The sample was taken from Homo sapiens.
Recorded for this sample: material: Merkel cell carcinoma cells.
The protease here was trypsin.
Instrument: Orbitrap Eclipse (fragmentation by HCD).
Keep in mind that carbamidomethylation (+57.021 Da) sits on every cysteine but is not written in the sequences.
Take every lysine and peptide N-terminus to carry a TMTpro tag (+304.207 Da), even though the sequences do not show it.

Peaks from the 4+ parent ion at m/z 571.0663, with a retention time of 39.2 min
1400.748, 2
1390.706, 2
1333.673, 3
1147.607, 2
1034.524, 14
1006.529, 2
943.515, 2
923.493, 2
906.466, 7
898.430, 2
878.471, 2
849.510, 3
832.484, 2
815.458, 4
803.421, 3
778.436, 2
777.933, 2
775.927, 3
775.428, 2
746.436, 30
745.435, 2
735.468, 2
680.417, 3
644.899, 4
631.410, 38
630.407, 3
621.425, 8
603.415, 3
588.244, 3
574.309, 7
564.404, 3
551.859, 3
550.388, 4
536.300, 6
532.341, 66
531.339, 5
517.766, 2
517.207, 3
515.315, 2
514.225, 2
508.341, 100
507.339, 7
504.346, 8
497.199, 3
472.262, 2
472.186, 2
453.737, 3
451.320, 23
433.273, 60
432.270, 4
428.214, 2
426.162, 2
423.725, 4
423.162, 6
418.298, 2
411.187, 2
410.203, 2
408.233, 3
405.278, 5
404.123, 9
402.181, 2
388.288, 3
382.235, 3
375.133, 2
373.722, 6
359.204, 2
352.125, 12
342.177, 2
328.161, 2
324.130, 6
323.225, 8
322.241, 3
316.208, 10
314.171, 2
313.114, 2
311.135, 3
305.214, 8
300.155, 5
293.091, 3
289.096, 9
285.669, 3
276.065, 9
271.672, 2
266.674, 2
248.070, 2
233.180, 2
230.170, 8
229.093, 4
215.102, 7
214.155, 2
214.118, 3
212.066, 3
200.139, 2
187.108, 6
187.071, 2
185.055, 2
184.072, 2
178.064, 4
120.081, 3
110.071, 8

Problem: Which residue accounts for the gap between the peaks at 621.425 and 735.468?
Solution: Observed 114.043, residue mass 114.043, matched to asparagine (N).

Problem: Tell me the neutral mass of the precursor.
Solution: 2280.236 Da; that is (m/z − 1.00728) times 4.

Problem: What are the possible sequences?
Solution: QVVDCQLADVNNIGK - very high

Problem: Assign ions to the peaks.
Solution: [(508.341, "y(2)+"), (532.341, "b(2)+"), (433.273, "b(1)+"), (631.410, "b(3)+"), (746.436, "b(4)+"), (451.320, "y(1)+"), (1034.524, "b(6)+"), (289.096, "internal CQ"), (276.065, "internal DC"), (404.123, "internal DCQ"), (504.346, "a(2)+"), (621.425, "y(3)+"), (305.214, "tag ion"), (906.466, "b(5)+"), (215.102, "internal VD"), (187.108, "internal VD-CO"), (300.155, "internal LAD"), (405.278, "a(1)+"), (229.093, "internal NN"), (214.118, "internal VN"), (517.207, "internal DCQL"), (603.415, "a(3)+"), (849.510, "y(5)+"), (1333.673, "b(9)+"), (832.484, "y(5)-NH3+"), (1147.607, "b(7)+"), (735.468, "y(4)+"), (402.181, "internal CQL"), (248.070, "internal DC-CO"), (878.471, "a(5)+"), (328.161, "internal VNN"), (428.214, "internal QLAD"), (314.171, "internal VVD"), (515.315, "b(2)-NH3+"), (342.177, "internal NNI"), (1006.529, "a(6)+"), (375.133, "internal VDC"), (187.071, "internal AD")]

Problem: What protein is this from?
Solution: Cytosol aminopeptidase (LAP3, P28838), residues 441 to 455.